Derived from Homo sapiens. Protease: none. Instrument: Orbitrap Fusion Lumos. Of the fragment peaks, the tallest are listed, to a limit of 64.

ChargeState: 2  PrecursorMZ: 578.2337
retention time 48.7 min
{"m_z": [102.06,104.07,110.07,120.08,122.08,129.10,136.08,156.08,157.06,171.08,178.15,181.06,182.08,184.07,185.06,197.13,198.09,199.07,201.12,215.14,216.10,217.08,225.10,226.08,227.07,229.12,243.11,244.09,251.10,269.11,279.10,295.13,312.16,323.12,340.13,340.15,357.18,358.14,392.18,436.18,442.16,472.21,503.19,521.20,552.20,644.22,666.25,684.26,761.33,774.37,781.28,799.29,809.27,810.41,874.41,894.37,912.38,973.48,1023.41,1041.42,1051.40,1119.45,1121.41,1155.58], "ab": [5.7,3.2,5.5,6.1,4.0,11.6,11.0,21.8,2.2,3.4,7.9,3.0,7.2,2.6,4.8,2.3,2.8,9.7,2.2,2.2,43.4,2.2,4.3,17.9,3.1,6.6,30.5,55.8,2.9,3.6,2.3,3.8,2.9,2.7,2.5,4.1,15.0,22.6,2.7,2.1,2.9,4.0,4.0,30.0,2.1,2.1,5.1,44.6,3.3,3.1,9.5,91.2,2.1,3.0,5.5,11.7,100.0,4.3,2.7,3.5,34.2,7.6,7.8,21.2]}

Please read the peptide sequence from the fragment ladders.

From precursor m/z 578.2337 and charge 2+, the neutral mass comes to 1154.453 Da.

y ladder from the C-terminus, baseline water + proton = 19.018:
y1 156.08: +137.06 = H
y2 243.11: +87.03 = S
y3 358.14: +115.03 = D
y4 521.20: +163.06 = Y
y5 684.26: +163.06 = Y
y6 799.29: +115.03 = D
y7 912.38: +113.09 = L/I
y8 1041.42: +129.04 = E
Gap between the last y ion and the whole peptide (MH+): 114.04 = N

Reading the b ions from the N-terminus, with a proton (1.007) as the start:
b2 244.09: +243.08 = a gap that could be D + Q, or E + N, or G + W
b3 357.18: +113.09 = L/I
b4 472.21: +115.03 = D

Spectrum assigned to NELDYYDSH (calc. 1154.452 Da). Caveat: nothing in these steps tells L from I.

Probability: 99%
Labelled peaks: 102.06: imm(E), 110.07: imm(H), 136.08: imm(Y), 156.08: y1, 201.12: internal LD-CO, 216.10: a2, 225.10: y2-H2O, 226.08: b2-H2O, 227.07: b2-NH3, 229.12: internal LD, 243.11: y2, 244.09: b2, 251.10: internal DY-CO, 279.10: internal DY, 340.13: y3-H2O, 340.15: b3-NH3, 357.18: b3, 358.14: y3, 392.18: internal LDY, 442.16: internal DYY, 472.21: b4, 503.19: y4-H2O, 521.20: y4, 666.25: y5-H2O, 684.26: y5, 781.28: y6-H2O, 799.29: y6, 894.37: y7-H2O, 912.38: y7, 1023.41: y8-H2O, 1041.42: y8